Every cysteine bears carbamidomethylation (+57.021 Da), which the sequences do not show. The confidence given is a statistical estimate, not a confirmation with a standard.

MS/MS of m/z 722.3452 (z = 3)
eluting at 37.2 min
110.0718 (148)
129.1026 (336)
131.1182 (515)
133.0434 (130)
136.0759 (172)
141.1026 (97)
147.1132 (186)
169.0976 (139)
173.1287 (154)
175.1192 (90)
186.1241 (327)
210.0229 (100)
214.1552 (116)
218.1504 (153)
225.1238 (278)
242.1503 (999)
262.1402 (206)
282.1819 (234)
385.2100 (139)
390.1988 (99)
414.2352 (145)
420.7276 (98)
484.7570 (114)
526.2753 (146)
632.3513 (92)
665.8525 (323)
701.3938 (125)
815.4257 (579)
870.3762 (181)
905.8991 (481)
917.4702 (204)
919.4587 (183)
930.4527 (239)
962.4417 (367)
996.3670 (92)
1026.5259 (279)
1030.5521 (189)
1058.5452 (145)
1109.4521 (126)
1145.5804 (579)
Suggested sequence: LQIACDENYKDPTNLQDK
Match confidence: 99%
Chemical formula: C91H145N25O34S | Error: +1.4 ppm | Intensity explained: 49%
Fragment matches:
| m/z | ion |
|---|---|
| 129.1026 | y1-18 |
| 133.0434 | Imm-C(cam) |
| 136.0759 | Imm-Y |
| 147.1132 | y1 |
| 214.1552 | a2 |
| 225.1238 | b2-17 |
| 242.1503 | b2 |
| 262.1402 | y2 |
| 390.1988 | y3 |
| 815.4257 | y7 |
| 870.3762 | y14^2 |
| 905.8991 | y15^2 |
| 930.4527 | y8 |
| 962.4417 | y16^2 |
| 1058.5452 | y9 |

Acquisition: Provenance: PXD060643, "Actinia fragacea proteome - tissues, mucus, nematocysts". The sample is from Actinia fragacea. Sample details: extract: SDT buffer protein extract, trypsin digest. The peptides come from proteins digested with trypsin. Instrument = Q Exactive HF; fragmentation = HCD.